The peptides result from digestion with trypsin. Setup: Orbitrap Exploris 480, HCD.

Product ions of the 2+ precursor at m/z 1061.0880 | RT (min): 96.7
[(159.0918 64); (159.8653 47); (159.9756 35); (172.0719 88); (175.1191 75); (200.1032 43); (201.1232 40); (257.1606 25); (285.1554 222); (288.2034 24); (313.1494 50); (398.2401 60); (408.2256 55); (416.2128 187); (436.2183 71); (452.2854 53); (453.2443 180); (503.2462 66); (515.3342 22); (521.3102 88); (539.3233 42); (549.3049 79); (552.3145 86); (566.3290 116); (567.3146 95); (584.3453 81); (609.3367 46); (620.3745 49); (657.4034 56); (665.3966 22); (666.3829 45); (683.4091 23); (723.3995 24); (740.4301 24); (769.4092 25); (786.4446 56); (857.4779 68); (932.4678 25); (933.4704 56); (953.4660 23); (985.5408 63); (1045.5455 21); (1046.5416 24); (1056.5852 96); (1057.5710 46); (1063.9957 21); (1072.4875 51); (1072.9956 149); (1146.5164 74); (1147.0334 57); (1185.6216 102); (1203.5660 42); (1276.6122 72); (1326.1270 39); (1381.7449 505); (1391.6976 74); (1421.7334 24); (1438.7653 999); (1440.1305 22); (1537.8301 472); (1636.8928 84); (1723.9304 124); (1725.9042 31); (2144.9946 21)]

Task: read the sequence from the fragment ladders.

Taking the precursor at m/z 1061.0880 with its charge of 2+, we get a neutral mass of 2120.161 Da.

y ladder as read from the C-terminus, with water plus a proton (19.018) as the base:
y1 175.1191: +156.1013 = R
y2 288.2034: +113.0843 = L/I
y4 515.3342: +227.1308 = a gap, perhaps A + R, or L/I + N, or Q + V
y6 657.4034: +142.0692 = maybe A + A
y7 786.4446: +129.0412 = E
y8 857.4779: +71.0333 = A
y9 985.5408: +128.0629 = Q
y10 1056.5852: +71.0444 = A
y11 1185.6216: +129.0364 = E
y13 1381.7449: +196.1233 = a gap, perhaps P + V
y14 1438.7653: +57.0204 = G
y15 1537.8301: +99.0648 = V
y16 1636.8928: +99.0627 = V
y17 1723.9304: +87.0376 = S
MH+ exceeds the last y ion by 397.24, corresponding to a gap (residues unknown)

b series, read from the N-terminus, beginning at a proton (1.007):
b2 172.0719: +171.0646 = a gap, perhaps G + N
b3 285.1554: +113.0835 = L/I
b4 398.2401: +113.0847 = L/I
b6 584.3453: +186.1052 = a gap, perhaps S + V
b7 683.4091: +99.0638 = V
b8 740.4301: +57.0210 = G

Combined: (171.0646 Da)LLSVVG(196.1233 Da)EAQAE(142.0692 Da)(227.1308 Da)LR. These steps give only the mass of each gap. L = Leu or Ile.

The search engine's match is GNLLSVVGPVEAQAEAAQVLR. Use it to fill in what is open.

171.0646 = GN (calculated 171.064)
196.1233 = PV (calculated 196.121)
142.0692 = AA (calculated 142.074)
227.1308 = QV (calculated 227.127)
The peptide's calculated mass is 2120.159 Da.

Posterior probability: 0.99
Ions assigned:
175.1191	y1
288.2034	y2
515.3342	y4
657.4034	y6
786.4446	y7
857.4779	y8
985.5408	y9
1056.5852	y10
1185.6216	y11
1381.7449	y13
1438.7653	y14
1537.8301	y15
1636.8928	y16
1723.9304	y17
172.0719	b2
285.1554	b3
398.2401	b4
584.3453	b6
683.4091	b7
740.4301	b8
1421.7334	y14-NH3
566.3290	b6-H2O
567.3146	b6-NH3
665.3966	b7-H2O
666.3829	b7-NH3
723.3995	b8-NH3
257.1606	a3
200.1032	AQ internal
201.1232	LS internal